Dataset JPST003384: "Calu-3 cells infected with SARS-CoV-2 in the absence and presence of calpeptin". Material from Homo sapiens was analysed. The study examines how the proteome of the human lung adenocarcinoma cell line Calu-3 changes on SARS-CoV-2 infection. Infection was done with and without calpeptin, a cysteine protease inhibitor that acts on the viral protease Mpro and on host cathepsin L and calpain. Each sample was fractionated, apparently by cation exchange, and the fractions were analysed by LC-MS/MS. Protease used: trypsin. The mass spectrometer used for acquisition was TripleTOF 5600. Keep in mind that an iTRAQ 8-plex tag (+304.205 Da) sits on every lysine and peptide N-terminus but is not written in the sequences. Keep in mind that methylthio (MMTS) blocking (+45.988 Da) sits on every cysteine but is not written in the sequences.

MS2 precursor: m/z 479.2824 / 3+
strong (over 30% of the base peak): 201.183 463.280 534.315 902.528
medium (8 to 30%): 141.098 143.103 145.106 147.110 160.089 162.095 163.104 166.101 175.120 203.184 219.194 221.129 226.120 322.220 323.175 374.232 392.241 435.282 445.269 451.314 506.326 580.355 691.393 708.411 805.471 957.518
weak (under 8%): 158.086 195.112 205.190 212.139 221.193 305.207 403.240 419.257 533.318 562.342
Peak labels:
- int. PP, 195.112
- b1, 392.241
- y4²⁺, 403.240
- a2, 435.282
- b2-H2O, 445.269
- y1, 451.314
- b2, 463.280
- a3, 506.326
- b3, 534.315
- y2-H2O, 562.342
- y2, 580.355
- y3-NH3, 691.393
- y3, 708.411
- y4, 805.471
- y5, 902.528
Match: SAAPPQEK 99%
Monoisotopic mass: 1434.8292 Da
Error: -2.7 ppm
Explained intensity: 58%
Bonds covered: 7 of 7
From protein: Calpastatin (CAST, P20810)
Species: Homo sapiens
Neutral mass: 1434.825 Da